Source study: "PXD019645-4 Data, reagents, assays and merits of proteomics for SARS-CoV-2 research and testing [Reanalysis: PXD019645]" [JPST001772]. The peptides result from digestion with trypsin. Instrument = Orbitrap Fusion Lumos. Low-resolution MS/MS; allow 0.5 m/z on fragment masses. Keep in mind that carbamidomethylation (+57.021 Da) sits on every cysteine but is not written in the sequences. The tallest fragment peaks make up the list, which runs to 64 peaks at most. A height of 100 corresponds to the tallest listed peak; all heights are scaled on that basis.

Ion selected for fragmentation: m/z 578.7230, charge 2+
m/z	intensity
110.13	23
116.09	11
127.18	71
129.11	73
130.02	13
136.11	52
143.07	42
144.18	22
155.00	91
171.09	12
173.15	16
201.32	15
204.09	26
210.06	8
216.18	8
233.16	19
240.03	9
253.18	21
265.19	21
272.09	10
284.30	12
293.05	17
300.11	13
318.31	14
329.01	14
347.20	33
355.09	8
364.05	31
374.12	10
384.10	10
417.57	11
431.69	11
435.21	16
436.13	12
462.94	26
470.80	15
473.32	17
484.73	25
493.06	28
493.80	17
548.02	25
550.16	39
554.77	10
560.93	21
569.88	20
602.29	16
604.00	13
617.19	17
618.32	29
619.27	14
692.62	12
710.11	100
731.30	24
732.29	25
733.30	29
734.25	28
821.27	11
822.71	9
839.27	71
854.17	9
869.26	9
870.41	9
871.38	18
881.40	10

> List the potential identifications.
1) GPYECGECGK: 0.99

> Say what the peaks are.
127.18,a2
129.11,y1-H2O
136.11,immonium Y
155.00,b2
204.09,y2
300.11,b3-H2O
364.05,y3
493.06,y4
550.16,y5
569.88,precursor-H2O 2+
710.11,y6
839.27,y7

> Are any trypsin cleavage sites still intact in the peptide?
No site was missed.

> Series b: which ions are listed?
b2.